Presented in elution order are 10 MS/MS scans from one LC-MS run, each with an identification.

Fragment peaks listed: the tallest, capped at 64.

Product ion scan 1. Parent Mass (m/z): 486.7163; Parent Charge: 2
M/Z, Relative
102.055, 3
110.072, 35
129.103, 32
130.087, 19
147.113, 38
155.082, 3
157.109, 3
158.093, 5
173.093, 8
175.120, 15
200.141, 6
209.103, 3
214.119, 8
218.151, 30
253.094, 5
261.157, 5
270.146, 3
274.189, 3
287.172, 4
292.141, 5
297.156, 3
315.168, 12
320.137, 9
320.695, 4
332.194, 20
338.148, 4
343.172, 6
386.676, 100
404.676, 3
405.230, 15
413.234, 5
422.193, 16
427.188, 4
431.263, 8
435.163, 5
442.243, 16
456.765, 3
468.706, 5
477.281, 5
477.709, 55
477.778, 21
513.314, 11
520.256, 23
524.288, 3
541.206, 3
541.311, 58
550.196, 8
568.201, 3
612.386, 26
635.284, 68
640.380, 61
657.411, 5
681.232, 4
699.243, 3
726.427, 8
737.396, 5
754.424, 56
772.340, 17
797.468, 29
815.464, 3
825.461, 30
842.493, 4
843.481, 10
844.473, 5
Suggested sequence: EAHDDMVR
Confidence: 99%
Calculated monoisotopic mass: 971.4131 Da
Bond coverage: 7 of 7
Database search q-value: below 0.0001
Ions assigned:
175.120: y1
274.189: y2
405.230: y3
520.256: y4
635.284: y5
772.340: y6
386.676: y6^2
422.193: y7^2
338.148: b3
568.201: b5
699.243: b6
157.109: y1-H2O
158.093: y1-NH3
320.137: b3-H2O
435.163: b4-H2O
550.196: b5-H2O
681.232: b6-H2O
102.055: a1
173.093: a2
477.709: parent-H2O^2
209.103: AH internal
253.094: HD internal
110.072: imm. H
Another precursor seems to contribute: RGEVVVNAK/2 at m/z 486.29, with y1 147.113, y2 218.151, y3 332.194, b3 343.172, y4 431.263, b4 442.243, b5 541.311, b6 640.380, b7 754.424, y8 815.464, b8 825.461

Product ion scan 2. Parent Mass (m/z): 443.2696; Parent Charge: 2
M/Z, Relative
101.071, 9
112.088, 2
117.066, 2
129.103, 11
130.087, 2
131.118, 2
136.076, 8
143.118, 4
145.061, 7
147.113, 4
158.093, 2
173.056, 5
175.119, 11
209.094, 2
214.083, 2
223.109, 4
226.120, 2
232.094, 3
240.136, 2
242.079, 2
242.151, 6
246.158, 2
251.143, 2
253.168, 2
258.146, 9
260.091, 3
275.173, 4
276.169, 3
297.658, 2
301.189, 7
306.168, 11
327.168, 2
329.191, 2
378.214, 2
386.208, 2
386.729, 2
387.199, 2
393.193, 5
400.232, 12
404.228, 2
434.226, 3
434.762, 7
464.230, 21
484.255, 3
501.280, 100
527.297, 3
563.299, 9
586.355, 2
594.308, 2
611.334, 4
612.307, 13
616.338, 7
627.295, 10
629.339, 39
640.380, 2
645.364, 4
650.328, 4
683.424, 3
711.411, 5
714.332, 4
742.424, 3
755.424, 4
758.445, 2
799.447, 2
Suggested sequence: IREQIAR
Confidence: 90%
Calculated monoisotopic mass: 884.5192 Da
Bond coverage: 5 of 6
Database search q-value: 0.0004
Ions assigned:
175.119: y1
246.158: y2
616.338: y5
386.729: y6^2
527.297: b4
640.380: b5
711.411: b6
158.093: y1-NH3
755.424: y6-NH3
378.214: y6-NH3^2
253.168: b2-NH3
683.424: a6
434.762: parent-NH3^2
101.071: imm. Q
112.088: imm. R-NH3
Another precursor seems to contribute: SGIQPQTR/2 at m/z 443.74, with b2 145.061, b3 258.146, y2 276.169, b4 386.208, y3 404.228, y4 501.280, y5 629.339, y6 742.424, y7 799.447

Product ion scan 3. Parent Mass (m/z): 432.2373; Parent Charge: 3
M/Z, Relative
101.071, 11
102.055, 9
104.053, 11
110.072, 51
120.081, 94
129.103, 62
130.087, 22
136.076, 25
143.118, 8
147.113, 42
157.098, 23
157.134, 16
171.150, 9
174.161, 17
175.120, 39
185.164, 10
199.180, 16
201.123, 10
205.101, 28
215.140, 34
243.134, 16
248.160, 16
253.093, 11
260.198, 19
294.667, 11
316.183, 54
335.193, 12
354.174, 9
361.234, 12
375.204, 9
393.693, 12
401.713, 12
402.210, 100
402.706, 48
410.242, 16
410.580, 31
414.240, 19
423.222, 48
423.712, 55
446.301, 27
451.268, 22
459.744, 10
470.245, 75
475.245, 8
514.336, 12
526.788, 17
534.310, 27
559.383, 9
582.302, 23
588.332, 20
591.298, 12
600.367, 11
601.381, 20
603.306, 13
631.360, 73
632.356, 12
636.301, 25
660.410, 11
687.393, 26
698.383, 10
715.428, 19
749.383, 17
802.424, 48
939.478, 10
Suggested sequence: LEIHDVHYLR
Confidence: 99%
Calculated monoisotopic mass: 1293.6830 Da
Bond coverage: 8 of 9
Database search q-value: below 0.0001
Ions assigned:
175.120: y1
451.268: y3
588.332: y4
294.667: y4^2
687.393: y5
802.424: y6
401.713: y6^2
939.478: y7
470.245: y7^2
526.788: y8^2
591.298: y9^2
243.134: b2
582.302: y9-H2O^2
215.140: a2
102.055: imm. E
110.072: imm. H
136.076: imm. Y

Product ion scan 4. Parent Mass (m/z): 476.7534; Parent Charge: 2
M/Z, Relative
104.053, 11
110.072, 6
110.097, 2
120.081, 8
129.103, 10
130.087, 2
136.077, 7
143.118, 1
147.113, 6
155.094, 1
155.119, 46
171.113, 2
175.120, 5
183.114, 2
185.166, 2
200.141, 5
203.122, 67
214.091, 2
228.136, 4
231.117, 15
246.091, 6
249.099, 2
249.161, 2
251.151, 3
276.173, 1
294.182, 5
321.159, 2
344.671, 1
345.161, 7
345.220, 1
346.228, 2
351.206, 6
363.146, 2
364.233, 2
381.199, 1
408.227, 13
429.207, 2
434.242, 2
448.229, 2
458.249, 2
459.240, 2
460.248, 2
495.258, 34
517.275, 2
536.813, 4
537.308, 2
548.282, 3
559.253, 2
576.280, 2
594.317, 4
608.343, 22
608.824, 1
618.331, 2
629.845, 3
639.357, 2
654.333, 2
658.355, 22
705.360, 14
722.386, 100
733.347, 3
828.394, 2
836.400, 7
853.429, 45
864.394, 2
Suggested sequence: VMNLSGGFK
Confidence: 99%
Calculated monoisotopic mass: 951.4848 Da
Bond coverage: 8 of 8
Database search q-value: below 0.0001
Ions assigned:
147.113: y1
294.182: y2
351.206: y3
408.227: y4
495.258: y5
608.343: y6
722.386: y7
853.429: y8
231.117: b2
345.161: b3
458.249: b4
129.103: y1-H2O
130.087: y1-NH3
276.173: y2-H2O
705.360: y7-NH3
836.400: y8-NH3
203.122: a2
200.141: NL-CO internal
228.136: NL internal
246.091: MN internal
104.053: imm. M
120.081: imm. F

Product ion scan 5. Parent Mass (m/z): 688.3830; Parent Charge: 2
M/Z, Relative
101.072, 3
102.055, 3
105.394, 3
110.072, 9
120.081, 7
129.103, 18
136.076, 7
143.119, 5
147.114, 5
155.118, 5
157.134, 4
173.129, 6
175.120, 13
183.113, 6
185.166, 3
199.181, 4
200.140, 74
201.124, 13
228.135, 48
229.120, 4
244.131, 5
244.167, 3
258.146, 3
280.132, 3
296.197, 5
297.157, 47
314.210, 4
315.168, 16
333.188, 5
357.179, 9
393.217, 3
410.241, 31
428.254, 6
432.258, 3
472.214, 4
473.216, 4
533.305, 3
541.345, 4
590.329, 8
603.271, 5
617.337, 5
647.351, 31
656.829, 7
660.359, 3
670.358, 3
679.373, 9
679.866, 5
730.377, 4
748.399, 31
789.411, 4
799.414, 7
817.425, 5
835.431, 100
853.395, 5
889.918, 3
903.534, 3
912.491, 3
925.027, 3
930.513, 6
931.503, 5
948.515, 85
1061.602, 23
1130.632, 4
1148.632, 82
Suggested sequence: NISILSTGGTVASR
Confidence: 99%
Calculated monoisotopic mass: 1374.7467 Da
Bond coverage: 11 of 13
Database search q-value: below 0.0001
Ions assigned:
175.120: y1
333.188: y3
432.258: y4
533.305: y5
590.329: y6
647.351: y7
748.399: y8
835.431: y9
948.515: y10
1061.602: y11
1148.632: y12
228.135: b2
315.168: b3
428.254: b4
817.425: y9-H2O
930.513: y10-H2O
1130.632: y12-H2O
297.157: b3-H2O
410.241: b4-H2O
200.140: a2
679.373: parent-H2O^2
679.866: parent-NH3^2
173.129: IS-CO internal
183.113: IS-H2O internal
201.124: IS internal
258.146: GTV internal
296.197: ISI-H2O internal
314.210: ISI internal

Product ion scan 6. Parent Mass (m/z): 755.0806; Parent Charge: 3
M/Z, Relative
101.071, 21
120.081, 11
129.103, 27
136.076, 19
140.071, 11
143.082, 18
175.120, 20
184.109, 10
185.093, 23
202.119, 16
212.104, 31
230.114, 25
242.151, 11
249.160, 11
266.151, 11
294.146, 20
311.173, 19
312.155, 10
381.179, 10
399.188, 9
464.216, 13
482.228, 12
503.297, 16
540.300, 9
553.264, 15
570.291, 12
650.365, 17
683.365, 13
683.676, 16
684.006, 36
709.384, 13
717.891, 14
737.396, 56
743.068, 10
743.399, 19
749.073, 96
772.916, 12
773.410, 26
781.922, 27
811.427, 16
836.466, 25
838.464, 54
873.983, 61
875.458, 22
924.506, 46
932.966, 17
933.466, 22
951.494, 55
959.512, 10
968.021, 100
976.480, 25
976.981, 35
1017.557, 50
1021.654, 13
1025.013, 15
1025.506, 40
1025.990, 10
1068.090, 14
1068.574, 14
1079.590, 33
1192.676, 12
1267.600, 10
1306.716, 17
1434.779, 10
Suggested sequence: QTVSTALQQNLKDVSFTVQR
Confidence: 99%
Calculated monoisotopic mass: 2262.1968 Da
Bond coverage: 17 of 19
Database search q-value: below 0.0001
Ions assigned:
175.120: y1
503.297: y4
650.365: y5
737.396: y6
836.466: y7
951.494: y8
1079.590: y9
540.300: y9^2
1192.676: y10
1306.716: y11
1434.779: y12
717.891: y12^2
781.922: y13^2
838.464: y14^2
873.983: y15^2
924.506: y16^2
968.021: y17^2
1017.557: y18^2
1068.090: y19^2
230.114: b2
709.384: y12-NH3^2
772.916: y13-H2O^2
773.410: y13-NH3^2
959.512: y17-NH3^2
212.104: b2-H2O
311.173: b3-H2O
312.155: b3-NH3
399.188: b4-NH3
570.291: b6-H2O
811.427: b8-H2O
101.071: a1
202.119: a2
749.073: parent-H2O^3
242.151: LQ internal
120.081: imm. F

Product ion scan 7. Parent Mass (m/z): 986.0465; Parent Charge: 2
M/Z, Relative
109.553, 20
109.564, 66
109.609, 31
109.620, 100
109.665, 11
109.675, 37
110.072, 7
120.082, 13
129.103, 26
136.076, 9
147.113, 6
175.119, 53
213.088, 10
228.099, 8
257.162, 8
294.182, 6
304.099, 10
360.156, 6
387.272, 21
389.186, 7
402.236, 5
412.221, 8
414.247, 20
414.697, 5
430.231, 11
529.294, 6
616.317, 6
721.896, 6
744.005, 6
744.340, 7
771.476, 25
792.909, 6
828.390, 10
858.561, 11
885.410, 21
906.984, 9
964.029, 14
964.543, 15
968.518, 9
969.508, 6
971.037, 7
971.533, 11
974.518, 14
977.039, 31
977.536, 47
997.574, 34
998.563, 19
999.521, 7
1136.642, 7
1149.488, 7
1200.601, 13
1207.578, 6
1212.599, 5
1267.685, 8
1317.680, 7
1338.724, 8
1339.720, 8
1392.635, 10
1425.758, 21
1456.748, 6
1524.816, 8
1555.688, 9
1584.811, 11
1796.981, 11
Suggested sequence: GTSLAVSAMRPEALAELVR
Confidence: 90%
Calculated monoisotopic mass: 1970.0619 Da
Bond coverage: 6 of 18
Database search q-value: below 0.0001
Ions assigned:
175.119: y1
387.272: y3
771.476: y7
997.574: y9
721.896: y13^2
430.231: b5
529.294: b6
974.518: b10
1200.601: b12
1584.811: b16
792.909: b16^2
1796.981: b18
257.162: y2-NH3
1136.642: y10-NH3
1267.685: y11-NH3
1338.724: y12-NH3
1425.758: y13-NH3
1524.816: y14-NH3
228.099: b3-H2O
412.221: b5-H2O
402.236: a5
977.039: parent-H2O^2
977.536: parent-NH3^2
389.186: VSAM internal
1339.720: y12-NH3 iso1

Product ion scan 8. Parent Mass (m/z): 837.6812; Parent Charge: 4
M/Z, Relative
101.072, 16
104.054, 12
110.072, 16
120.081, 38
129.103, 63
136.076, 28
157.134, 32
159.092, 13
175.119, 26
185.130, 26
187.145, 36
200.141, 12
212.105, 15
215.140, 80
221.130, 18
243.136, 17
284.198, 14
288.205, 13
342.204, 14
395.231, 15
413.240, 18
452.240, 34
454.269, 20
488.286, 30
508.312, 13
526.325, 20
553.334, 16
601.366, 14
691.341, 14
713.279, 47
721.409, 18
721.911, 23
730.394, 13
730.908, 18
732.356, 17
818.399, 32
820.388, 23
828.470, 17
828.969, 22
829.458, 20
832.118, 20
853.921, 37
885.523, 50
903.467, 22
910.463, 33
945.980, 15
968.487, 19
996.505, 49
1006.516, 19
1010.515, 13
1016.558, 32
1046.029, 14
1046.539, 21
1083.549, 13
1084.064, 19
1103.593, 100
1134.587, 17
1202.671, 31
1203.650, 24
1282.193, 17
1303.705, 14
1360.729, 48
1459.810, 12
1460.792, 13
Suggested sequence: EIVALVNDTSSQVTAIATAAEEQSASSEEIKR
Confidence: 90%
Calculated monoisotopic mass: 3346.6740 Da
Bond coverage: 14 of 31
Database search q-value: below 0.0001
Ions assigned:
175.119: y1
1006.516: y9
1134.587: y10
732.356: y13^2
818.399: y15^2
853.921: y16^2
910.463: y17^2
945.980: y18^2
996.505: y19^2
1046.029: y20^2
243.136: b2
342.204: b3
413.240: b4
526.325: b5
200.141: y3-NH3^2
395.231: b4-H2O
508.312: b5-H2O
215.140: a2
284.198: IVA internal
101.072: imm. Q
1046.539: y20^2 iso1
Another precursor seems to contribute: TLVGTVSMGNLIAERI/2 at m/z 837.48, with y2 288.205, y4 488.286, y5 601.366, y8 885.523, y9 1016.558, y10 1103.593, y11 1202.671, y12 1303.705, y13 1360.729, y14 1459.810

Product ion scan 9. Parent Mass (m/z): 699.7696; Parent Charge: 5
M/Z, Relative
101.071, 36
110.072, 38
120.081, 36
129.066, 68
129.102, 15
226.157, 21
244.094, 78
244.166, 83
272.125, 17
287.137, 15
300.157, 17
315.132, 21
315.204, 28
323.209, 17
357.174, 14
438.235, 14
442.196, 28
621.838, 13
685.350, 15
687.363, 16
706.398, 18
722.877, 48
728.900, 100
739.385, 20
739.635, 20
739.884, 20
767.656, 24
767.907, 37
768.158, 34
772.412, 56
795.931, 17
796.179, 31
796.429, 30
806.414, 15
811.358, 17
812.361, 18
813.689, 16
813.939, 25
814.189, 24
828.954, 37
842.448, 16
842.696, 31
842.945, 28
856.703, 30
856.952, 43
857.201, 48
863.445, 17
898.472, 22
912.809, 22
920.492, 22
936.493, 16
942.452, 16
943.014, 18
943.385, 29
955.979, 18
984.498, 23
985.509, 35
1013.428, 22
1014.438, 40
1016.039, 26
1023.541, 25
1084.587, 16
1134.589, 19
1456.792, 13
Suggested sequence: AGDALLFAHGFNIHFGQIEPPKDVDVFMIAPK
Confidence: 90%
Calculated monoisotopic mass: 3493.7857 Da
Bond coverage: 14 of 31
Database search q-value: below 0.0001
Ions assigned:
244.166: y2
315.204: y3
706.398: y6
920.492: y8
1134.589: y10
1456.792: y13
728.900: y13^2
1016.039: y18^2
912.809: y24^3
936.493: y25^3
985.509: y26^3
1084.587: y29^3
129.066: b2
244.094: b3
315.132: b4
806.414: b15^2
129.102: y1-H2O
226.157: y2-H2O
101.071: a2
287.137: a4
300.157: DAL internal
323.209: PPK internal
438.235: PPKD internal
110.072: imm. H
120.081: imm. F

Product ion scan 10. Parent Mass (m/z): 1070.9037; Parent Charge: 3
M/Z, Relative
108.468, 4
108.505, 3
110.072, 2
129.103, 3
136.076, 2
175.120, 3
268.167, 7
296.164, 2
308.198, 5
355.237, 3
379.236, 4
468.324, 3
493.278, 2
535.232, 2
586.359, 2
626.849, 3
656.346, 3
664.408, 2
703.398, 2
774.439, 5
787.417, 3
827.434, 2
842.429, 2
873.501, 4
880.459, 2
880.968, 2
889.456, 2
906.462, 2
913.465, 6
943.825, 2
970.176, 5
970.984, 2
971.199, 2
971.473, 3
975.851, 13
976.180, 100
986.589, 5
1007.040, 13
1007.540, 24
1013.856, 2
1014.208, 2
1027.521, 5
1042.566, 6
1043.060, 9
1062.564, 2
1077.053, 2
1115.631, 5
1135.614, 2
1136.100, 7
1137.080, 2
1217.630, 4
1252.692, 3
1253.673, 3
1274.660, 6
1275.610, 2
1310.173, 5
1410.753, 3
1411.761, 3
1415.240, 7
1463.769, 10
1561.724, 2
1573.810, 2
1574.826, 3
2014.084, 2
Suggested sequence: ATLPPLANYWAPGVSVYGTHELVANALVMR
Confidence: 90%
Calculated monoisotopic mass: 3209.6696 Da
Bond coverage: 14 of 29
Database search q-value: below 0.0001
Ions assigned:
175.120: y1
703.398: y6
774.439: y7
873.501: y8
986.589: y9
1115.631: y10
1252.692: y11
626.849: y11^2
1410.753: y13
1573.810: y14
787.417: y14^2
880.459: y16^2
1007.040: y19^2
1042.566: y20^2
975.851: y27^3
664.408: b7
268.167: b3-H2O
308.198: LPP internal
379.236: PPLA internal
493.278: PPLAN internal
535.232: ANYW internal
656.346: PPLANY internal
110.072: imm. H
136.076: imm. Y
880.968: y16^2 iso1
1007.540: y19^2 iso1
1043.060: y20^2 iso1
1411.761: y13 iso1
1574.826: y14 iso1
Another precursor seems to contribute: AAVILISDGEANVGMDPVTAAK/2 at m/z 1071.56, with b4 355.237, b5 468.324, y6 586.359, y9 889.456, y16 1561.724

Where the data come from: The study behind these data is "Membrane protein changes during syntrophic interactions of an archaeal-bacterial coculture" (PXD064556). Organisms in this study: Nitratidesulfovibrio vulgaris str. Hildenborough and Methanococcus maripaludis S2. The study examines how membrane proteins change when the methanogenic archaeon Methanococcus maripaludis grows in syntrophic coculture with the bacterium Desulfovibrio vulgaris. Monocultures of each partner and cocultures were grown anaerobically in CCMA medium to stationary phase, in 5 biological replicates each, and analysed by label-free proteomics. Experimental condition: material: whole cells; medium: CCMA medium, anaerobic, 37 °C; time: stationary phase. The digestion used trypsin. Acquisition: HCD on Orbitrap Exploris 480.